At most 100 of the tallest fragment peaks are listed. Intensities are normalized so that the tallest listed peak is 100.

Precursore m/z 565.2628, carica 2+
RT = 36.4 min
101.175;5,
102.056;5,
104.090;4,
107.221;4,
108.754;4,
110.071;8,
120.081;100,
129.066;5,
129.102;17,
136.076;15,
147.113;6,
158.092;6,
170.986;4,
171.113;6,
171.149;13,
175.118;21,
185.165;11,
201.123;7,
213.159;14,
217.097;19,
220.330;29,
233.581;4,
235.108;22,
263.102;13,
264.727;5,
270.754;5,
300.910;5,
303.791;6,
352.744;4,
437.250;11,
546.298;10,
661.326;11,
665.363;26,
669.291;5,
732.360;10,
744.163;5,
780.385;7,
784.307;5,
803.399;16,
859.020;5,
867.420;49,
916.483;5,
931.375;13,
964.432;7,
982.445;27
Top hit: FDSDVEVYR
Probability: 99%
Precursor mass error: +2.0 ppm
Backbone bonds with an ion: 6 of 8
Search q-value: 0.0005
From protein: HLA class II histocompatibility antigen, DQ beta 1 chain (HLA-DQB1, P01920)
Position in protein: 72-80
Taxon: Homo sapiens
Fragment annotation: 102.056 = imm E, 120.081 = imm F, 136.076 = imm Y, 158.092 = y1-NH3, 175.118 = y1, 235.108 = a2, 263.102 = b2, 437.250 = y3, 665.363 = y5, 780.385 = y6, 867.420 = y7, 964.432 = y8-H2O, 982.445 = y8

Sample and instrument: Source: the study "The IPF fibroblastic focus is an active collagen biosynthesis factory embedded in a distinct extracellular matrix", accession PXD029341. Species: Homo sapiens. Laser capture microdissection coupled proteomics of lung tissue regions from idiopathic pulmonary fibrosis (IPF) specimens: fibroblastic focus, mature scar and adjacent alveoli, compared with alveoli from non-fibrotic controls. The study asks how protein composition differs between these spatial regions. Sample conditions: material: lung tissue, laser capture microdissected; clinical group: idiopathic pulmonary fibrosis. Cleaved with trypsin. The instrument in this experiment was Q Exactive HF; ions were fragmented by HCD.